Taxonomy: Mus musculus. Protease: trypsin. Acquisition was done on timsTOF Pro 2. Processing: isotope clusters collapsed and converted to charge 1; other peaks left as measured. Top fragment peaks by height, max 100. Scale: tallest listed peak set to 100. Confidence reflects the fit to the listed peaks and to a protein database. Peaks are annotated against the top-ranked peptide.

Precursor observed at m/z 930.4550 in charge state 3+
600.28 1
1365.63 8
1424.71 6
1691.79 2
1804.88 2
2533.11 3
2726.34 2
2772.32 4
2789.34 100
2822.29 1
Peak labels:
  600.28 y5
  1365.63 b12
  1424.71 y14
  1691.79 b16
  1804.88 b17
  2789.34 precursor
Candidate sequences:
- LHM(ox)AQHYQSGPVPGTAINGTLPLSHM(ox), probability 0.60
- something else, probability 0.40
Neutral mass: 2788.343 Da